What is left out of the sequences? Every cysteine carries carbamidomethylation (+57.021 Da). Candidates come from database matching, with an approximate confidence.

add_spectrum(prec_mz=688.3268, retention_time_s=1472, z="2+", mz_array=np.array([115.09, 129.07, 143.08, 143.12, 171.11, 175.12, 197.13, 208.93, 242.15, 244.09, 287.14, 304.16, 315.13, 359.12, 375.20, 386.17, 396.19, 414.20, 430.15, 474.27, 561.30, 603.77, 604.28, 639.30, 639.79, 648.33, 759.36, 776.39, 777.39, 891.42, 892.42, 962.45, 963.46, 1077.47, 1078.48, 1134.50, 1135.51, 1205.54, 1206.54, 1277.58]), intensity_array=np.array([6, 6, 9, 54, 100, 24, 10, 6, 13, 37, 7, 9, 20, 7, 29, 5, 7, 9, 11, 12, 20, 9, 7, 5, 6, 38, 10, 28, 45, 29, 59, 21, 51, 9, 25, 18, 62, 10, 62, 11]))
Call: VAAGDADQSSVAER
Conf.: firm, 99%
Molecular formula: C54H90N18O24
Precursor mass error: +1.1 ppm
Intensity explained: 59%
Cleavages seen: 12 of 13
Precursor neutral mass: 1374.639 Da
What each peak is:
115.09	internal AA-CO
129.07	internal AG
143.08	internal AA
143.12	a2
171.11	b2
175.12	y1
242.15	b3
244.09	internal DQ
287.14	y2-NH3
304.16	y2
315.13	internal ADQ
359.12	internal GDAD
375.20	y3
396.19	b5-H2O
414.20	b5
474.27	y4
561.30	y5
648.33	y6
759.36	y7-NH3
776.39	y7
891.42	y8
962.45	y9
1077.47	y10
1134.50	y11
1205.54	y12

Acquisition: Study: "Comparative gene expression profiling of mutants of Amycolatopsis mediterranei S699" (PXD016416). The specimen is from Amycolatopsis mediterranei S699. Digestion of the proteins employed trypsin. Instrument used: Q Exactive.